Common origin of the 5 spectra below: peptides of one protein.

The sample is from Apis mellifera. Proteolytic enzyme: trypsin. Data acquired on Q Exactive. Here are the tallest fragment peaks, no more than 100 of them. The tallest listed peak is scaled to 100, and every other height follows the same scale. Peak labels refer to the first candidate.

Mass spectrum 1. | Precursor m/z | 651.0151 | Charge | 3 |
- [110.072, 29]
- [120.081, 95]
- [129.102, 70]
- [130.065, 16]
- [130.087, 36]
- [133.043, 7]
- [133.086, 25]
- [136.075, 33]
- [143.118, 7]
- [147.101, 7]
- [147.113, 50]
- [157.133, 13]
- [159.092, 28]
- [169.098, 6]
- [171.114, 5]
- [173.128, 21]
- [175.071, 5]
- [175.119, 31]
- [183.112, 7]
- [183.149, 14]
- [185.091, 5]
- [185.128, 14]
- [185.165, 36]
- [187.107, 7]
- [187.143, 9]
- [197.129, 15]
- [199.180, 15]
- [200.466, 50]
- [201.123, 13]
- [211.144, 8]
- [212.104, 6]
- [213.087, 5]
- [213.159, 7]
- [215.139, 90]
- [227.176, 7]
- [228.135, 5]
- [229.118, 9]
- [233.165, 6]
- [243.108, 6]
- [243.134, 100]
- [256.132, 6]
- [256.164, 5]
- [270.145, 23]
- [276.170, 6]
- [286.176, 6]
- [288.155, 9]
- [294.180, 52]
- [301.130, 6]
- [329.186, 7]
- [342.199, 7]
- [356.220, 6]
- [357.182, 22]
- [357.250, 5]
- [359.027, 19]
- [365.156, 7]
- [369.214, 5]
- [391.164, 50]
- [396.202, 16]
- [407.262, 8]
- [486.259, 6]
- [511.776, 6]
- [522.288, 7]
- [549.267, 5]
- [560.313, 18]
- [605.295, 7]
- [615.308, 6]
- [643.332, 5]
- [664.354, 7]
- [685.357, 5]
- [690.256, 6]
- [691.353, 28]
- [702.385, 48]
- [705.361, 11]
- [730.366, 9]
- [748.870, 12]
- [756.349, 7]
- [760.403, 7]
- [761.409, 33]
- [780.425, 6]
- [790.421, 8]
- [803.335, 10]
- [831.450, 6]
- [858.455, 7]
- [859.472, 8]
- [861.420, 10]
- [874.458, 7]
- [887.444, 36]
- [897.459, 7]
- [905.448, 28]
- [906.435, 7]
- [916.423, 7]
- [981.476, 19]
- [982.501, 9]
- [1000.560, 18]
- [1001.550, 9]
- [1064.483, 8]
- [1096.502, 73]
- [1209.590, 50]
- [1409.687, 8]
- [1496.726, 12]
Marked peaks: y1 (147.113) | y2 (294.180) | y3 (407.262) | y4 (522.288) | y8 (981.476) | y9 (1096.502) | y10 (1209.590) | y10^2+ (605.295) | y12 (1409.687) | y12^2+ (705.361) | y13 (1496.726) | y13^2+ (748.870) | b2 (243.134) | b3 (356.220) | y1-H2O (129.102) | y1-NH3 (130.087) | y2-H2O (276.170) | y6-H2O (761.409) | a2 (215.139) | int(SSL-H2O) (270.145) | int(SSL) (288.155) | int(ELV) (342.199) | imm(F) (120.081)
Call: LELVSSLLDSDEKDLFK
Match probability: 0.99
Other contenders: none

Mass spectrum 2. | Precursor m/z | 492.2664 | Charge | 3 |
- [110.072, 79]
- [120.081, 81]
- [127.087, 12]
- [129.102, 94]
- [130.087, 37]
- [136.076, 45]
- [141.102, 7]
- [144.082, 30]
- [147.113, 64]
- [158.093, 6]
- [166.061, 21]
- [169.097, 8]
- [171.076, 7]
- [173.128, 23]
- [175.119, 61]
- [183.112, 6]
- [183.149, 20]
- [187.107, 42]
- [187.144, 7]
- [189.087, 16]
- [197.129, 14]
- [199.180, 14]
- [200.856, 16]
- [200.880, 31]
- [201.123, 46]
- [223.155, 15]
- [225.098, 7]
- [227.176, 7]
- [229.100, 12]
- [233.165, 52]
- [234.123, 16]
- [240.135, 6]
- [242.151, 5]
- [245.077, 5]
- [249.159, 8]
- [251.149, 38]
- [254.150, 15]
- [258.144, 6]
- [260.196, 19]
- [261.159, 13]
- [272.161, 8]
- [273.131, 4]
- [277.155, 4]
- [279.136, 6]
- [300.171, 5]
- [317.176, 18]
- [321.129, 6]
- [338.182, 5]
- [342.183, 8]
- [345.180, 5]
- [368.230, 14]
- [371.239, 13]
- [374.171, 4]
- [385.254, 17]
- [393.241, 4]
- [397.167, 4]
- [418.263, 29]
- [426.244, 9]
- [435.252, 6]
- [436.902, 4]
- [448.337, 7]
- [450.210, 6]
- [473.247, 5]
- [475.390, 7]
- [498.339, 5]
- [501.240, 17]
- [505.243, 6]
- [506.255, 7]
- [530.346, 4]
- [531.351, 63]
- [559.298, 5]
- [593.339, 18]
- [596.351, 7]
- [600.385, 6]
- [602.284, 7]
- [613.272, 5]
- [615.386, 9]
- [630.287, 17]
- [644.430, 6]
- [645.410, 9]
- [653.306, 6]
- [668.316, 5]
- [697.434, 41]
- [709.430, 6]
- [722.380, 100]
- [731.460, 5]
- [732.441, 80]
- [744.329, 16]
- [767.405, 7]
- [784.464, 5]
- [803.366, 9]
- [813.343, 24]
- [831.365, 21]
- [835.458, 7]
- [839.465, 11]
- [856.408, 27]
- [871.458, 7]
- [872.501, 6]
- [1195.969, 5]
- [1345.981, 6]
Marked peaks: y1 (147.113) | y2 (260.196) | y4 (418.263) | y5 (531.351) | y6 (644.430) | y7 (731.460) | b4 (501.240) | b5 (630.287) | b6 (744.329) | b7 (831.365) | y1-H2O (129.102) | y1-NH3 (130.087) | y4-NH3^2+ (201.123) | b7-H2O (813.343) | a4 (473.247) | a7 (803.366) | int(ISA-H2O) (254.150) | int(ISA) (272.161)
Call: SREQENSIISALK
Match probability: 0.99
Other contenders: none

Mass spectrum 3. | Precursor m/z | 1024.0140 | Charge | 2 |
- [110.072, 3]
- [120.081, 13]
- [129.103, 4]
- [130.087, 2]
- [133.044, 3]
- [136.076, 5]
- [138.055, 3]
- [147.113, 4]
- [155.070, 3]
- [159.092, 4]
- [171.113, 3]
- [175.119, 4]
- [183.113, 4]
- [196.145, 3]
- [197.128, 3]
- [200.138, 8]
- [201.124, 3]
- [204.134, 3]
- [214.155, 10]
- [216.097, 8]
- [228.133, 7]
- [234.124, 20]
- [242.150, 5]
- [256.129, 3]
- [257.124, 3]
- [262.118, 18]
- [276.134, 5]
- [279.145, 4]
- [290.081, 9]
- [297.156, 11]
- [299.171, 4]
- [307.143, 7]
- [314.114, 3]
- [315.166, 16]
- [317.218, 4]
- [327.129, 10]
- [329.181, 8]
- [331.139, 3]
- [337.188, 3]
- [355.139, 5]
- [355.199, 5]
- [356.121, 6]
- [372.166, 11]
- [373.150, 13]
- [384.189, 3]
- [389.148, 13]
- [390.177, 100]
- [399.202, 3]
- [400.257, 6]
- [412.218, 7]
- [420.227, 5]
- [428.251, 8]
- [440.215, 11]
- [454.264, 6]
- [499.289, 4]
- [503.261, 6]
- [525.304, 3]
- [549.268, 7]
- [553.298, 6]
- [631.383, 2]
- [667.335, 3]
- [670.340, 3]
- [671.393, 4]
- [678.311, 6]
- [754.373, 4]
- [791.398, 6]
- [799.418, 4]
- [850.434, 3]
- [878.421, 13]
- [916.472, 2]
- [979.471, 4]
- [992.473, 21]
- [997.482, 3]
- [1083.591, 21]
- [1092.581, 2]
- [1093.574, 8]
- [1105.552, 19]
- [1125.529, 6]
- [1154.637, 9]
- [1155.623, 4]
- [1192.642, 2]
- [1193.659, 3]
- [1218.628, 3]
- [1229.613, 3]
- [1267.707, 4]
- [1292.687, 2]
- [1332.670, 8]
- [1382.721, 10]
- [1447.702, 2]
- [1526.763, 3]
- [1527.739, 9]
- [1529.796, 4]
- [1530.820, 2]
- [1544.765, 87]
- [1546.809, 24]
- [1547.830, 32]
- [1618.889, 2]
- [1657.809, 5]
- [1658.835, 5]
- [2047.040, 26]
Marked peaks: y1 (147.113) | y2 (307.143) | y3 (420.227) | y4 (549.268) | y5 (678.311) | y6 (791.398) | y7 (878.421) | y8 (992.473) | y9 (1105.552) | y10 (1218.628) | y11 (1332.670) | y12 (1447.702) | y13 (1544.765) | b2 (262.118) | b3 (390.177) | b4 (503.261) | y1-H2O (129.103) | y1-NH3 (130.087) | y13-H2O (1526.763) | y13-NH3 (1527.739) | b3-H2O (372.166) | b3-NH3 (373.150) | a2 (234.124) | int(SL-H2O) (183.113) | int(NI-CO) (200.138) | int(SL) (201.124) | int(QI-CO) (214.155) | int(NI) (228.133) | int(QI) (242.150) | int(FQ) (276.134) | int(LNS-H2O) (297.156) | int(LNS) (315.166) | int(PDN) (327.129) | int(ILNS) (428.251) | int(IPDN) (440.215) | int(PDNIL) (553.298) | int(PDNILN) (667.335) | imm(F) (120.081) | imm(C(cam)) (133.044)
Call: NFQIPDNILNSLEELC[Carbamidomethyl]K
Match probability: 0.99
Other contenders: none

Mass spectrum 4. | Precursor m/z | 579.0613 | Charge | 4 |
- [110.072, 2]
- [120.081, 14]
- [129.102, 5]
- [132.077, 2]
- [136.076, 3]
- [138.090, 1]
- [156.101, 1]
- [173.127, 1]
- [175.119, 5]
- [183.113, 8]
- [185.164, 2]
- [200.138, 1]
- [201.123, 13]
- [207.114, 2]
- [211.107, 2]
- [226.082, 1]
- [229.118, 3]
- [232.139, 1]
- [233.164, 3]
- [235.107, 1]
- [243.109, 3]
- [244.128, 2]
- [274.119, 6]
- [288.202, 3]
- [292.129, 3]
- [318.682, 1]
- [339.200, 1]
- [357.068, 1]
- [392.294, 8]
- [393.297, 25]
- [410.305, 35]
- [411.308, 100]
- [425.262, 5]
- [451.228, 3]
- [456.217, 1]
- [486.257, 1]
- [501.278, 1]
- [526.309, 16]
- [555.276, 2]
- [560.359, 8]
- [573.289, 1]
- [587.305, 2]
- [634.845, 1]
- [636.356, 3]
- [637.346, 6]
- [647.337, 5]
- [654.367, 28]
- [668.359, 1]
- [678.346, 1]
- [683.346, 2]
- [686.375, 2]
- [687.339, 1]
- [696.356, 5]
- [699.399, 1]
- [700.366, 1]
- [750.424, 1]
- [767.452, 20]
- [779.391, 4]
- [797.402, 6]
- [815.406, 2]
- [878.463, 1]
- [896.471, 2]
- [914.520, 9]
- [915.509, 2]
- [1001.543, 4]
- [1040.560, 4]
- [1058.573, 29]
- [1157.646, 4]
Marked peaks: y1 (175.119) | y2 (288.202) | y3 (425.262) | y4 (526.309) | y5 (654.367) | y6 (767.452) | y7 (914.520) | y8 (1001.543) | y8^2+ (501.278) | y9 (1058.573) | y10 (1157.646) | b2 (229.118) | b7 (815.406) | y5-H2O (636.356) | y5-NH3 (637.346) | y5-H2O^2+ (318.682) | y6-NH3 (750.424) | y9-H2O (1040.560) | y11-NH3^2+ (634.845) | b2-H2O (211.107) | b6-H2O (696.356) | b7-H2O (797.402) | b8-H2O (896.471) | a2 (201.123) | int(SF-CO) (207.114) | int(SF) (235.107) | int(NQ) (243.109) | int(DK) (244.128) | int(GSF-H2O) (274.119) | int(GSF) (292.129) | int(LDKE) (486.257) | imm(H) (110.072) | imm(F) (120.081)
Call: EVLDKETVNQVGSFIQTHLR
Match probability: 0.99
Other contenders: none

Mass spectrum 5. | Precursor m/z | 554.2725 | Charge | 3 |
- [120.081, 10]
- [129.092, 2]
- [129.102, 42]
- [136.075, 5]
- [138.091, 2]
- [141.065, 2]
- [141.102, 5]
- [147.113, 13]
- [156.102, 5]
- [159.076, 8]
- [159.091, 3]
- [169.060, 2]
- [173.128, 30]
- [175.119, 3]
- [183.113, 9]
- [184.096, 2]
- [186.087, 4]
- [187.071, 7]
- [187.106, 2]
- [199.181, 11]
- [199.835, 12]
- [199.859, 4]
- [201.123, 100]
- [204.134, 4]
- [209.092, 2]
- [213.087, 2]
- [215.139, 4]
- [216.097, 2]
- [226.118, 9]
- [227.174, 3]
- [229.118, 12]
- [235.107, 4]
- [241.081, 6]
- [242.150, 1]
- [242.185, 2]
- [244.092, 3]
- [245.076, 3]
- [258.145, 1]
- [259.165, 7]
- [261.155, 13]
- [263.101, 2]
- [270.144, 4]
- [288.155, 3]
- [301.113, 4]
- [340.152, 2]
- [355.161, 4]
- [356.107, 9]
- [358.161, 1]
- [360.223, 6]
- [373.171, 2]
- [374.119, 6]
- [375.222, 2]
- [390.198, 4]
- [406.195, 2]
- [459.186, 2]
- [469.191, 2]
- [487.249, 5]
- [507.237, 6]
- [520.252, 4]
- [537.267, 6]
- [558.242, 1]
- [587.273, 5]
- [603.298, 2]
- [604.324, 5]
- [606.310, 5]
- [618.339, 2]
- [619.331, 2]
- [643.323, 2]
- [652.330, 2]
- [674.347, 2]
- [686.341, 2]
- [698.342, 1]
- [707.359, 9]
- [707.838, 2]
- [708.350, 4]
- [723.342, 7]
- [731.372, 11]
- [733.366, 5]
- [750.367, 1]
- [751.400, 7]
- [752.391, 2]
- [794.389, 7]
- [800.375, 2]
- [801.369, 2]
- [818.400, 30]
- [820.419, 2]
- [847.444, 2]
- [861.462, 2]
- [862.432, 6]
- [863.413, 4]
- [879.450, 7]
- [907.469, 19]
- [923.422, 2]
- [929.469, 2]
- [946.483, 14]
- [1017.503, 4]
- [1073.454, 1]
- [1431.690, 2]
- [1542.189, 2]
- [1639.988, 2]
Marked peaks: y1 (147.113) | y2 (261.155) | y3 (360.223) | y5 (603.298) | y6 (674.347) | y7 (731.372) | y8 (818.400) | y9 (946.483) | y12^2+ (652.330) | b2 (229.118) | b3 (358.161) | y1-H2O (129.102) | y8-H2O (800.375) | y8-NH3 (801.369) | y9-NH3 (929.469) | y12-H2O^2+ (643.323) | y13-H2O^2+ (707.838) | y13-NH3^2+ (708.350) | b3-H2O (340.152) | b4-H2O (469.191) | a2 (201.123) | int(SGA) (216.097) | int(EED-H2O) (356.107) | int(EED) (374.119)
Call: DLEEDLKSGANEVNK
Match probability: 0.99
Other contenders: none

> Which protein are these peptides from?
Apolipophorins (LOC408961, A0A7M7SQ18).